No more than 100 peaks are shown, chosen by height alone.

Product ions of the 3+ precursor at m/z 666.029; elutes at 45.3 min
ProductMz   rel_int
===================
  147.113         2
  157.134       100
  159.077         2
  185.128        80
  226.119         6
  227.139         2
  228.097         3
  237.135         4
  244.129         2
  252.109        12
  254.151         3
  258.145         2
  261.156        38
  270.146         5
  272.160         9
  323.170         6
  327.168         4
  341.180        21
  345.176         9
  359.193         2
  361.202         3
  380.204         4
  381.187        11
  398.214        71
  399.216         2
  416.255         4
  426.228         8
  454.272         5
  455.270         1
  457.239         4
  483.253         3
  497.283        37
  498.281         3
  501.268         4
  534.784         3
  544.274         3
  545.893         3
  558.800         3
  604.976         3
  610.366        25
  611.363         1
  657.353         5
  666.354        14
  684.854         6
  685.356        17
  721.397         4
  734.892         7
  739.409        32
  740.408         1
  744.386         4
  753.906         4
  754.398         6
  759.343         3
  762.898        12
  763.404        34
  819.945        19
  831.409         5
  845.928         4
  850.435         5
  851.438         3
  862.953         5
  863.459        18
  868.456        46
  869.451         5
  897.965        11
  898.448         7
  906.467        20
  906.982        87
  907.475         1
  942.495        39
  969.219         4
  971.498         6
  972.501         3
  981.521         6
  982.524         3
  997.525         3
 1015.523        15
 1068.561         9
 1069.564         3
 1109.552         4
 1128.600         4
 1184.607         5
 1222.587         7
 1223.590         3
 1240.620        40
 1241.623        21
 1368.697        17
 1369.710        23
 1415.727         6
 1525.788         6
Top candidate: LASSIGVKGDSLEELVHNK (confidence 0.99)
Elemental formula: C86H146N24O30
Calculated monoisotopic mass: 1995.0637 Da
Share of listed intensity explained: 69%
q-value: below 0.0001
Source protein: AMP-dependent synthetase/ligase domain-containing protein (SMACR_01764, A0A8S9A0U6)
Observed mass: 1995.065 Da
Peak labels:
y1	147.113
a2	157.134
internal-AS	159.077
b2	185.128
internal-VH	237.135
y2-NH3	244.129
internal-HN	252.109
b3-H2O	254.151
internal-SIG	258.145
y2	261.156
b3	272.160
b4-H2O	341.180
internal-SSIG	345.176
b4	359.193
y6-H2O++	361.202
y3-H2O	380.204
y3-NH3	381.187
y3	398.214
y3 iso1	399.216
b5-H2O	454.272
y4	497.283
y9++	534.784
y5	610.366
y5 iso1	611.363
y12++	684.854
b14-NH3++	685.356
y6-H2O	721.397
y6	739.409
y6 iso1	740.408
y14-H2O++	753.906
y14-NH3++	754.398
y14++	762.898
y7-H2O	850.435
y7-H2O iso1	851.438
y16++	862.953
y7	868.456
y17-NH3++	897.965
y17++	906.467
y8	981.521
y8 iso1	982.524
b11-H2O	997.525
b11	1015.523
y9	1068.561
y9 iso1	1069.564
y11-H2O	1222.587
y11-H2O iso1	1223.590
y11	1240.620
y11 iso1	1241.623
y12	1368.697
b14-NH3	1369.710

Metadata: Source species: Sordaria macrospora. Conditions of this sample: strain: R19027 (wild type); genotype: wild type; genome: PRJNA391581; material: mycelium; time: 7 days; medium: BMM liquid medium; method: trypsin digestion, pH 8. The digest was prepared with trypsin.